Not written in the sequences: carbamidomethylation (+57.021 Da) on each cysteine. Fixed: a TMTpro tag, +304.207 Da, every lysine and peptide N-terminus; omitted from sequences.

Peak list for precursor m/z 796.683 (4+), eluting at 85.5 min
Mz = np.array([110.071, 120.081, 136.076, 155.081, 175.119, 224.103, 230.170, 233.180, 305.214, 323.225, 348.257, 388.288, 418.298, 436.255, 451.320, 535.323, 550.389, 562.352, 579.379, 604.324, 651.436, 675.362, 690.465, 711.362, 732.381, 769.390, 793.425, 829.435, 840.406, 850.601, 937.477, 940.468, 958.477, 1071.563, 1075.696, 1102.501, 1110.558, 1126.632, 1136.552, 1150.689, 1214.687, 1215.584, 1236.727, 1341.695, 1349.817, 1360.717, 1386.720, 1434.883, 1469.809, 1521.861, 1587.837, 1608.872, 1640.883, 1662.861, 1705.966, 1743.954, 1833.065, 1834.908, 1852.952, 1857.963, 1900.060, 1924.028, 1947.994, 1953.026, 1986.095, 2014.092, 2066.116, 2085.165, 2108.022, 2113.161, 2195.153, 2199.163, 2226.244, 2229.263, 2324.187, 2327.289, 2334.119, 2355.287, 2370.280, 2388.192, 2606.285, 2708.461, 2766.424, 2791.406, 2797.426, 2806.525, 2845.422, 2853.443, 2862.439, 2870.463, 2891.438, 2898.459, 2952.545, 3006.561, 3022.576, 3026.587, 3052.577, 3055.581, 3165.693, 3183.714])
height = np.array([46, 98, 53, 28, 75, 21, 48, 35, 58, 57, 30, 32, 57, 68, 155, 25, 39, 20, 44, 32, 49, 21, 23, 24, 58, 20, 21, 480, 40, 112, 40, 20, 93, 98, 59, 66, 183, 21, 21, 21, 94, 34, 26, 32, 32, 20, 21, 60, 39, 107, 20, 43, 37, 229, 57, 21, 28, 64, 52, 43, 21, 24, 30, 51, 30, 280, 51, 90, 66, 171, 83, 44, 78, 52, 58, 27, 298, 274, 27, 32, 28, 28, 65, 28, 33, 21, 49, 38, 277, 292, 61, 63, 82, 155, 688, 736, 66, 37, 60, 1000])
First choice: LKPECLGDISVGNVLEPGAGAVMAR with a sodium ion in place of a proton (+21.982 Da); the site is not settled (90%)
What each peak is: 3183.714: p, 829.435: y9, 2334.119: y23, 2014.092: b13, 2355.287: b16, 2113.161: b14, 850.601: b2, 1071.563: y11, 958.477: y10, 2085.165: a14, 2226.244: b15, 175.119: y1, 2108.022: y21, 2766.424: y24, 1834.908: y19, 732.381: y8, 305.214: whole tag, 418.298: b1, 1640.883: y17, 604.324: y6, 1341.695: y14, 1349.817: b6, 1947.994: y20, 1986.095: a13, 2708.461: b21, 2327.289: a16, 1236.727: b5, 1743.954: b10, 675.362: y7, 1900.060: b12, 940.468: y10-H2O

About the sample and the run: Organism: Rattus norvegicus. Recorded for this sample: material: hippocampus; time: aged (70 weeks old at start); tmt mix: ethanol gavage and water gavage rats; fraction: 9. Proteins were proteolysed with trypsin. Which instrument? Q Exactive HF.